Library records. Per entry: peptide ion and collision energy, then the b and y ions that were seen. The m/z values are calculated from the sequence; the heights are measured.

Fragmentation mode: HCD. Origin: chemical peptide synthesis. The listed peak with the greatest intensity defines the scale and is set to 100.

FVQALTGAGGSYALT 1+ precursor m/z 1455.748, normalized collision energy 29
    233.150 [4] <y2>
    247.144 [12] <b2>
    375.203 [67] <b3>
    446.240 [100] <b4>
    467.250 [5] <y4>
    554.282 [4] <y5>
    559.324 [60] <b5>
    660.372 [52] <b6>
    668.325 [9] <y7>
    717.393 [37] <b7>
    739.362 [11] <y8>
    788.430 [69] <b8>
    796.384 [31] <y9>
    845.452 [31] <b9>
    897.431 [32] <y10>
    902.473 [27] <b10>
    989.505 [22] <b11>
    1010.515 [11] <y11>
    1081.552 [5] <y12>
    1152.568 [18] <b12>
    1209.611 [5] <y13>
    1223.605 [35] <b13>
    1336.690 [14] <b14>

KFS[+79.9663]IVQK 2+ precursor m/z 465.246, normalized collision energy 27
    147.113 [100] <y1>
    244.166 [4] <y4^2+>
    275.171 [53] <y2>
    276.171 [51] <b2>
    328.164 [6] <b5^2+>
    374.240 [29] <y3>
    443.169 [4] <b3>
    487.324 [27] <y4>
    556.253 [4] <b4>
    654.322 [29] <y5>
    655.321 [37] <b5>
    783.380 [20] <b6>
    801.391 [26] <y6>

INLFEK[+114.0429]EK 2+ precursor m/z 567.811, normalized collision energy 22
    147.113 [18] <y1>
    228.134 [95] <b2>
    341.218 [41] <b3>
    454.248 [14] <y6^2+>
    511.269 [31] <y7^2+>
    647.336 [41] <y4>
    794.404 [81] <y5>
    859.467 [18] <b6>
    907.488 [100] <y6>
    988.510 [11] <b7>
    1021.531 [35] <y7>

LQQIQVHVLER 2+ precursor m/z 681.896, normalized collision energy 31
    175.119 [16] <y1>
    242.150 [85] <b2>
    304.162 [10] <y2>
    327.190 [3] <y5^2+>
    370.208 [64] <b3>
    417.246 [24] <y3>
    440.754 [3] <y7^2+>
    483.293 [9] <b4>
    497.296 [7] <y8^2+>
    516.314 [24] <y4>
    561.325 [18] <y9^2+>
    611.351 [3] <b5>
    625.354 [10] <y10^2+>
    653.373 [70] <y5>
    710.420 [4] <b6>
    752.441 [52] <y6>
    847.478 [7] <b7>
    880.500 [100] <y7>
    946.547 [6] <b8>
    993.584 [70] <y8>
    1059.631 [3] <b9>
    1121.643 [100] <y9>
    1188.674 [3] <b10>
    1249.701 [1] <y10>

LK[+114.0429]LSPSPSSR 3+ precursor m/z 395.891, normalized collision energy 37
    175.119 [21] <y1>
    223.622 [14] <y4^2+>
    262.151 [8] <y2>
    327.203 [2] <b5^2+>
    349.183 [38] <y3>
    356.229 [11] <b2>
    446.236 [100] <y4>
    469.313 [5] <b3>
    533.268 [12] <y5>
    556.345 [20] <b4>
    630.321 [7] <y6>

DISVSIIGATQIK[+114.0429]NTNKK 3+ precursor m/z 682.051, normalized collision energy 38
    147.113 [79] <y1>
    229.118 [100] <b2>
    275.208 [15] <y2>
    316.150 [38] <b3>
    389.251 [27] <y3>
    490.298 [18] <y4>
    594.838 [17] <y9^2+>
    604.341 [53] <y5>
    658.868 [40] <y11^2+>
    715.410 [26] <y12^2+>
    815.468 [17] <y14^2+>
    846.479 [73] <y6>
    959.563 [33] <y7>
    1087.622 [24] <y8>
    1188.670 [41] <y9>
    1259.707 [18] <y10>
    1316.728 [70] <y11>
    1429.812 [20] <y12>

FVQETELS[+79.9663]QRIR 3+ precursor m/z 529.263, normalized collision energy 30
    175.119 [27] <y1>
    247.144 [100] <b2>
    286.685 [23] <y4^2+>
    375.203 [24] <b3>
    541.771 [26] <y8^2+>
    606.293 [17] <y9^2+>
    670.322 [36] <y10^2+>
    719.856 [30] <y11^2+>
    739.361 [10] <y5>

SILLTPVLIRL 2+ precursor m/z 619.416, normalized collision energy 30
    132.102 [10] <y1>
    201.123 [64] <b2>
    288.203 [6] <y2>
    314.207 [49] <b3>
    355.750 [13] <y6^2+>
    401.287 [2] <y3>
    406.274 [10] <y7^2+>
    427.292 [8] <b4>
    514.371 [4] <y4>
    528.339 [5] <b5>
    613.440 [3] <y5>
    710.492 [100] <y6>
    811.540 [58] <y7>
    924.624 [37] <y8>
    1037.708 [43] <y9>

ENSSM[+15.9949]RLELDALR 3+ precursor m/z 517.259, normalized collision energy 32
    175.119 [35] <y1>
    244.093 [10] <b2>
    288.203 [11] <y2>
    294.179 [5] <y5^2+>
    359.240 [86] <y3>
    474.267 [100] <y4>
    493.293 [41] <y8^2+>
    566.811 [40] <y9^2+>
    587.351 [98] <y5>
    610.327 [54] <y10^2+>
    653.843 [98] <y11^2+>
    710.864 [20] <y12^2+>
    716.394 [50] <y6>
    829.478 [14] <y7>

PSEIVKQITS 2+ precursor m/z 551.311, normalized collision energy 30
    106.050 [19] <y1>
    185.092 [77] <b2>
    207.098 [100] <y2>
    314.135 [95] <b3>
    320.182 [6] <y3>
    391.724 [26] <b7^2+>
    427.219 [92] <b4>
    448.266 [29] <b8^2+>
    498.790 [42] <b9^2+>
    526.287 [69] <b5>
    576.335 [53] <y5>
    654.382 [21] <b6>
    675.404 [50] <y6>
    782.441 [31] <b7>
    788.488 [24] <y7>
    895.525 [40] <b8>
    917.530 [27] <y8>
    996.572 [6] <b9>
    1004.562 [40] <y9>

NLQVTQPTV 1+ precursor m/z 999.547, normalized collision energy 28
    219.134 [9] <y2>
    228.134 [28] <b2>
    316.187 [59] <y3>
    356.193 [100] <b3>
    444.245 [12] <y4>
    455.261 [65] <b4>
    545.293 [6] <y5>
    556.309 [29] <b5>
    644.361 [3] <y6>
    684.367 [23] <b6>
    772.420 [3] <y7>
    781.420 [3] <b7>

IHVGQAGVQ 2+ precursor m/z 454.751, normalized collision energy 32
    147.076 [100] <y1>
    246.145 [9] <y2>
    251.150 [27] <b2>
    268.153 [2] <b5^2+>
    303.672 [3] <b6^2+>
    332.182 [2] <b7^2+>
    350.219 [19] <b3>
    374.203 [1] <y4>
    407.240 [4] <b4>
    535.299 [14] <b5>
    606.336 [10] <b6>
    663.357 [46] <b7>
    762.426 [17] <b8>

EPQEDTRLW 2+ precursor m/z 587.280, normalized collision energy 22
    205.097 [100] <y1>
    318.181 [44] <y2>
    474.282 [26] <y3>
    522.759 [20] <y8^2+>
    575.330 [55] <y4>
    690.357 [89] <y5>
    819.400 [74] <y6>
    947.458 [27] <y7>
    969.464 [17] <b8>

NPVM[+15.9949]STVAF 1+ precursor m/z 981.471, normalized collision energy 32
    166.086 [6] <y1>
    212.103 [42] <b2>
    311.171 [100] <b3>
    458.207 [80] <b4>
    545.239 [19] <b5>
    646.286 [21] <b6>
    745.355 [20] <b7>
    816.392 [13] <b8>